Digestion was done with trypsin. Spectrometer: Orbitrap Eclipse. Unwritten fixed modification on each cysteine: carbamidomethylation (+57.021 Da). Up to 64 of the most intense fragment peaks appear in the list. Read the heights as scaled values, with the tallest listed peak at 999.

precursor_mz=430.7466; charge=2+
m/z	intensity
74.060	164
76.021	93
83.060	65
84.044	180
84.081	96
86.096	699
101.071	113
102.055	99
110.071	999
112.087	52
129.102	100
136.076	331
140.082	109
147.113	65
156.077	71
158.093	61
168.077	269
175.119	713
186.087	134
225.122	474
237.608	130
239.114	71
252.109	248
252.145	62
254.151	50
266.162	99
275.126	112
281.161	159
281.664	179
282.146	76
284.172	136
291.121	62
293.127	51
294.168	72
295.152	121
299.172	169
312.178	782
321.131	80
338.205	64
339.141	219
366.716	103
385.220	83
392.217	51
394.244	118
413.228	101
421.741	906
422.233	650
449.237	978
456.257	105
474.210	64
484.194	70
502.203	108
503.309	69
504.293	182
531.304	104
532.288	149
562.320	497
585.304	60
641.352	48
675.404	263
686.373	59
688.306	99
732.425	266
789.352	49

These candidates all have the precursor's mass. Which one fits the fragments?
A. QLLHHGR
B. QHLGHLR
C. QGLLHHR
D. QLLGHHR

Candidate C, QGLLHHR. A count of matched b and y ions gives 4 for A, 4 for B, 12 for C and 6 for D.

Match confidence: confident, 99%
Matched peaks: Imm-H = 110.071, y3 = 449.237, precursor-H2O++ = 421.741, y2 = 312.178, y1 = 175.119, Imm-L/I = 86.096, precursor-NH3++ = 422.233, y4 = 562.320, b2-H2O = 168.077, y6 = 732.425, y5 = 675.404, Imm-Q-NH3 = 84.044, y4++ = 281.664, b3 = 299.172, b3-H2O = 281.161, b5-NH3 = 532.288, b2 = 186.087, y2-NH3 = 295.152, b4-H2O = 394.244, a1 = 101.071, int. HH = 275.126, b5-H2O = 531.304, y6++ = 366.716, b3-NH3 = 282.146, y2-H2O = 294.168, y5++ = 338.205, a2 = 158.093, b6 = 686.373, Imm-R-NH3 = 112.087